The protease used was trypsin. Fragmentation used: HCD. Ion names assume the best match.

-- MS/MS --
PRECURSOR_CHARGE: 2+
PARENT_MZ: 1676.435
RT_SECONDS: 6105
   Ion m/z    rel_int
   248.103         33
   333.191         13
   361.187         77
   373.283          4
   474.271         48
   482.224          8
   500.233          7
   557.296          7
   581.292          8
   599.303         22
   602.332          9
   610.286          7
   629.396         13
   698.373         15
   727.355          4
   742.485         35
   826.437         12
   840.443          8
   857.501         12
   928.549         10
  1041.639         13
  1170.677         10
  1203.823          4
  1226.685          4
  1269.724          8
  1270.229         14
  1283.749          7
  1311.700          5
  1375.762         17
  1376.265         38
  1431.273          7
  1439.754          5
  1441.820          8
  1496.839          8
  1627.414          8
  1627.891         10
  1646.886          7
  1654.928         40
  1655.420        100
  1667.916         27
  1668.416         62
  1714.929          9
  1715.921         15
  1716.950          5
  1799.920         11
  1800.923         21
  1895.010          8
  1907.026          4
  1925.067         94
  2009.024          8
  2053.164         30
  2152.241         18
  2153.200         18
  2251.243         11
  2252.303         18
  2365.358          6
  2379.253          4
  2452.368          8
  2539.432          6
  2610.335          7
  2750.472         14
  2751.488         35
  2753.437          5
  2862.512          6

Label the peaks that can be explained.
248.103: b2, 333.191: a3, 361.187: b3, 373.283: y3, 474.271: b4, 500.233: int PDSSI, 599.303: int PDSSIV, 602.332: b5, 629.396: y5, 742.485: y6, 857.501: y7, 928.549: y8, 1041.639: y9, 1170.677: y10, 1269.724: y24++, 1270.229: y24++ isotope, 1283.749: y11, 1375.762: y26++, 1376.265: y26++ isotope, 1431.273: y27-NH3++, 1441.820: y13, 1627.891: y15, 1667.916: prec-NH3++, 1668.416: prec-NH3++ isotope, 1714.929: y16, 1715.921: y16 isotope, 1907.026: y18-H2O, 1925.067: y18, 2053.164: y19, 2152.241: y20, 2610.335: b25, 2750.472: y26, 2751.488: y26 isotope

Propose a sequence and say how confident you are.
[+43.0058]-GFIIQPDSSIVVKPISGESAIELADIQQILK (confidence 0.99)

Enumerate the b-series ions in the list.
b2, b3, b4, b5 and b25.